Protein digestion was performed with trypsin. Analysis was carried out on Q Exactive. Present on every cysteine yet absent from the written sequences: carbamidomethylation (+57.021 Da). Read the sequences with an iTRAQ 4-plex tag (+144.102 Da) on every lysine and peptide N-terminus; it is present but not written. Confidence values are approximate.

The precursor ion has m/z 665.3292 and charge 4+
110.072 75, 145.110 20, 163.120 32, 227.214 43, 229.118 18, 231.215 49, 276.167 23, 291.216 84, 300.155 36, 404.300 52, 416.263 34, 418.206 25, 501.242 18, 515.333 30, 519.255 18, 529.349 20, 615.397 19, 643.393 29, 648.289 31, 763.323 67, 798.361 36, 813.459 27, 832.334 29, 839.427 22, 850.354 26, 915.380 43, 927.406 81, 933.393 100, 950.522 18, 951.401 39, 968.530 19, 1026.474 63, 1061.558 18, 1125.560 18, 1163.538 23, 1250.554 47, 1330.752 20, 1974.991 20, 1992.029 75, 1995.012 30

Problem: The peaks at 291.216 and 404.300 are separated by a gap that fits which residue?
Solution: The residue mass of leucine or isoleucine (L/I) is 113.084, which matches the gap of 113.084.

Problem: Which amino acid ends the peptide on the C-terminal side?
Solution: Lysine, symbol K.

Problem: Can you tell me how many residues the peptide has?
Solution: 22 residues.

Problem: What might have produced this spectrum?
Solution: SGETEDSTIADLAVATNCM[Oxidation]QIK
Confidence: firm

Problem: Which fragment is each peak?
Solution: 145.110 [intact tag]; 229.118 [int DL]; 291.216 [y1]; 300.155 [int IAD]; 404.300 [y2]; 418.206 [b3]; 501.242 [b4-H2O]; 515.333 [y3-NH3]; 519.255 [b4]; 615.397 [y4-CH4SO]; 648.289 [b5]; 763.323 [b6]; 832.334 [b7-H2O]; 839.427 [y5]; 850.354 [b7]; 933.393 [b8-H2O]; 951.401 [b8]; 1061.558 [y8-CH4SO]; 1125.560 [y8]; 1250.554 [b11]
Probable second peptide in the scan: GITINTSHVEYETETR (3+), giving 276.167 [y2]; 416.263 [b3]; 529.349 [b4]; 643.393 [b5]; 798.361 [y6]; 927.406 [y7]; 968.530 [b8]; 1026.474 [y8]; 1163.538 [y9]